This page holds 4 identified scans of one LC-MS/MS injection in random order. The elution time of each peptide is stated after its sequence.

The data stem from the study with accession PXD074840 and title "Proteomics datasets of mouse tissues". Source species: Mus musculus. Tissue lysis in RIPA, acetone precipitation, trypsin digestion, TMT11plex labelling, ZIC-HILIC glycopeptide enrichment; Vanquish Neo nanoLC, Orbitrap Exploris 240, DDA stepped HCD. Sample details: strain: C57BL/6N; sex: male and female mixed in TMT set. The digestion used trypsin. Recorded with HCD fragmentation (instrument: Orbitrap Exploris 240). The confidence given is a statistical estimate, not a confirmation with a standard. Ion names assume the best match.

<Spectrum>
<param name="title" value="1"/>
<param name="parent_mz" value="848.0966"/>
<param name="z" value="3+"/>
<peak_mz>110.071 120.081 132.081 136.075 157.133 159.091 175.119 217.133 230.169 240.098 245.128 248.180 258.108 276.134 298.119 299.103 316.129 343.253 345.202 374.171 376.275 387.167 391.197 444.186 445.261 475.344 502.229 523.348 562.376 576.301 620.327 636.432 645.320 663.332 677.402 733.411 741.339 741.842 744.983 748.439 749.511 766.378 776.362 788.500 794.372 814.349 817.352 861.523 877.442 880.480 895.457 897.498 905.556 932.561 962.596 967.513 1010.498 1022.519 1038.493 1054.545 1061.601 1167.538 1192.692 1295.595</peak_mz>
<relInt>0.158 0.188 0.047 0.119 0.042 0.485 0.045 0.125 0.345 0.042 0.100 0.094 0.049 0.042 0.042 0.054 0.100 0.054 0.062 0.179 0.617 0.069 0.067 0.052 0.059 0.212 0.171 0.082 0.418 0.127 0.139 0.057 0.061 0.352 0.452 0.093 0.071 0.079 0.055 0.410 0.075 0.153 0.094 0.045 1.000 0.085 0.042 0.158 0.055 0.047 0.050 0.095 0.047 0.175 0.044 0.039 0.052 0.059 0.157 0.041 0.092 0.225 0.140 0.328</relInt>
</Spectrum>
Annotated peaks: [(120.08, "immonium F"), (159.09, "immonium W"), (217.13, "int(PF-28)"), (230.17, "intact tag"), (240.10, "int(EQ-18)"), (245.13, "int(PF)"), (258.11, "int(EQ)"), (298.12, "int(WE-18)"), (316.13, "int(WE)"), (374.17, "int(PFE)"), (376.28, "y_1"), (387.17, "int(WEA)"), (444.19, "int(EQW)"), (445.26, "b_2"), (475.34, "y_2"), (502.23, "int(PFEQ)"), (562.38, "y_3"), (576.30, "b_3"), (645.32, "b_4-18"), (663.33, "b_4"), (677.40, "y_4"), (748.44, "y_5"), (766.38, "a_5"), (776.36, "b_5-18"), (794.37, "b_5"), (817.35, "int(PFEQWE)"), (861.52, "y_6"), (932.56, "y_7"), (1010.50, "a_7"), (1038.49, "b_7"), (1061.60, "y_8"), (1167.54, "b_8"), (1295.60, "b_9")]
First choice: (tmt)-SQMSMPFEQWEALADSVK(tmt)
ID confidence: very strong
Likely co-fragmented peptide: (tmt)-DFQLFSSPLGK(tmt)DLLFK(tmt), 3+, precursor 848.17. Ions: y_2 523.35, b_3 620.33, y_3 636.43, b_4 733.41, y_4 749.51, b_5 880.48, b_6 967.51, b_7 1054.55
Recorded at 79.3 min

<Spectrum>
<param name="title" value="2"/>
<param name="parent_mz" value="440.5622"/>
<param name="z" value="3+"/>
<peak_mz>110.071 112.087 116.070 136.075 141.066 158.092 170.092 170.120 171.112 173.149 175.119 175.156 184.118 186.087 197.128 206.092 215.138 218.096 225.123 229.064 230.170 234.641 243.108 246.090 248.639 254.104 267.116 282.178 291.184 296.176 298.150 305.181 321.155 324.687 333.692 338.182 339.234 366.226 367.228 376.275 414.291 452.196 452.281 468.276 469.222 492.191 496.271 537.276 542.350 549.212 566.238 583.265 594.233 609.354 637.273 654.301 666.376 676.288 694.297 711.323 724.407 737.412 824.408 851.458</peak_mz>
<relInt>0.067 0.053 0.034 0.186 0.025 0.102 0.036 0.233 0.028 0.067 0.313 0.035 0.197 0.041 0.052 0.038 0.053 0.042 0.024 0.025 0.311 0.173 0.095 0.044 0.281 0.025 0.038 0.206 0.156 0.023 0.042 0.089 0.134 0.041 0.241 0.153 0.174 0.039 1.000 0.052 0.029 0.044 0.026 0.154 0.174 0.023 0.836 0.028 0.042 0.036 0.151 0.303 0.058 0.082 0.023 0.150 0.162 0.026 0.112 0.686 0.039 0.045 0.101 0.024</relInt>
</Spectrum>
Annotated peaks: [(110.07, "immonium H"), (112.09, "immonium R-17"), (136.08, "immonium Y"), (158.09, "y_1-17"), (171.11, "int(LG)"), (175.12, "y_1"), (184.12, "b_1^2+"), (186.09, "int(AN)"), (218.10, "int(NM-28)"), (230.17, "intact tag"), (243.11, "int(GAN)"), (246.09, "int(NM)"), (248.64, "b_2^2+"), (296.18, "b_3-18^2+"), (305.18, "b_3^2+"), (321.16, "y_2-17"), (324.69, "b_4-18^2+"), (333.69, "b_4^2+"), (338.18, "y_2"), (339.23, "a_1"), (367.23, "b_1"), (452.20, "y_3-17"), (468.28, "a_2"), (469.22, "y_3"), (496.27, "b_2"), (566.24, "y_4-17"), (583.27, "y_4"), (609.35, "b_3"), (637.27, "y_5-17"), (654.30, "y_5"), (666.38, "b_4"), (694.30, "y_6-17"), (711.32, "y_6"), (737.41, "b_5"), (824.41, "y_7"), (851.46, "b_6")]
First choice: (tmt)-HELGANMYR
ID confidence: very strong
Recorded at 27.1 min

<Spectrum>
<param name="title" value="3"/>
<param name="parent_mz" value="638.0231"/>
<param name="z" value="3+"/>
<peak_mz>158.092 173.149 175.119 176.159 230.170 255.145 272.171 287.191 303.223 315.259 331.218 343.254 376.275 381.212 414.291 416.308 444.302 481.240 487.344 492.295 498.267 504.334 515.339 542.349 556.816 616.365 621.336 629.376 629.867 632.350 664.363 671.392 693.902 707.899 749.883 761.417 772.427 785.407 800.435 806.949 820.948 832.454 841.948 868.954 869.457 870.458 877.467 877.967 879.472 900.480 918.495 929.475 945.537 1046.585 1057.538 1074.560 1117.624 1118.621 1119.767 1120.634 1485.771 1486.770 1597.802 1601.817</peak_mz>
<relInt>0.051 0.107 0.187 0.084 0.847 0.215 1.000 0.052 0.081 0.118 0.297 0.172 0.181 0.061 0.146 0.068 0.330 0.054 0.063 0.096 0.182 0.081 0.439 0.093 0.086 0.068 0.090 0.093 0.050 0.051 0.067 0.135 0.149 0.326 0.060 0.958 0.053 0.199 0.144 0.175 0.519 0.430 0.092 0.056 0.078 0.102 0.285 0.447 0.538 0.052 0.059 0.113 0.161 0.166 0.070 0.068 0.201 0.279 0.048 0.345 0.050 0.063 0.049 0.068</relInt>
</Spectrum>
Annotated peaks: [(158.09, "y_1-17"), (175.12, "y_1"), (230.17, "intact tag"), (255.15, "y_2-17"), (272.17, "y_2"), (315.26, "a_1"), (343.25, "b_1"), (414.29, "b_2"), (481.24, "y_4-17"), (492.30, "y_6^2+"), (498.27, "y_4"), (542.35, "b_3"), (556.82, "y_7^2+"), (621.34, "y_8^2+"), (632.35, "parent-17^3+"), (671.39, "b_4"), (707.90, "b_8^2+"), (749.88, "y_10^2+"), (785.41, "y_11^2+"), (800.44, "b_5"), (820.95, "b_10^2+"), (929.48, "b_6"), (1057.54, "b_7")]
First choice: (tmt)-LAQEEEQK(tmt)PEPR
ID confidence: very strong
Likely co-fragmented peptide: (tmt)-TIAPC(cam)QK(tmt), 2+, precursor 638.38. Ions: y_1 376.28, b_2 444.30, y_2 504.33, b_3 515.34, y_3 664.36, y_4 761.42, y_5 832.45, b_6 900.48, y_6 945.54
Recorded at 29.6 min

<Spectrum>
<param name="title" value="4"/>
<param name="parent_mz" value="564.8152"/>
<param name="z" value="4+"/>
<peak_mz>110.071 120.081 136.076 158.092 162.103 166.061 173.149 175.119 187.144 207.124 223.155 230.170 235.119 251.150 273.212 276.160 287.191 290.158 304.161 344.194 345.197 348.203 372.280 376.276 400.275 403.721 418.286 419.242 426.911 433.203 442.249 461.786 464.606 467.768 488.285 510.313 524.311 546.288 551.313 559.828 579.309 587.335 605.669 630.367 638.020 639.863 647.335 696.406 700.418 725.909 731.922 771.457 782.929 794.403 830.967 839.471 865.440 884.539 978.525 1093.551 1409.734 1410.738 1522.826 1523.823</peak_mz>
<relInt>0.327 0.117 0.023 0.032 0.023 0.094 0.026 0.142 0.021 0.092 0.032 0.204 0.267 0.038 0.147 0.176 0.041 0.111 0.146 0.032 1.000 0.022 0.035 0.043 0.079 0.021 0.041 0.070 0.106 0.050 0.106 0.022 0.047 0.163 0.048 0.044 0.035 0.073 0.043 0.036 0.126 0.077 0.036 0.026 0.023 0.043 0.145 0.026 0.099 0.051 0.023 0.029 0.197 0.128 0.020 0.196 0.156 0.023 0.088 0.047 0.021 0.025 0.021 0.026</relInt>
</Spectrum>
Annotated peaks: [(110.07, "immonium H"), (120.08, "immonium F"), (158.09, "y_1-17"), (175.12, "y_1"), (207.12, "int(PH-28)"), (223.16, "int(HL-28)"), (230.17, "intact tag"), (235.12, "int(PH)"), (251.15, "int(HL)"), (290.16, "b_3^2+"), (304.16, "y_2"), (345.20, "b_1"), (348.20, "int(PHL)"), (403.72, "b_5^2+"), (426.91, "b_7^3+"), (433.20, "y_3"), (442.25, "b_2"), (464.61, "b_8^3+"), (488.29, "b_9^3+"), (546.29, "y_4"), (551.31, "a_3"), (579.31, "b_3"), (587.34, "int(NK(tmt)D)"), (605.67, "y_13^3+"), (638.02, "y_14^3+"), (639.86, "b_7^2+"), (647.34, "y_5"), (696.41, "b_8^2+"), (700.42, "int(LNK(tmt)D)"), (725.91, "y_10^2+"), (731.92, "b_9^2+"), (782.93, "y_11^2+"), (794.40, "y_6"), (839.47, "y_12^2+"), (865.44, "y_7"), (978.53, "y_8"), (1093.55, "y_9")]
First choice: (tmt)-DPHLNK(tmt)DLAFTLEER
ID confidence: very strong
Recorded at 50.3 min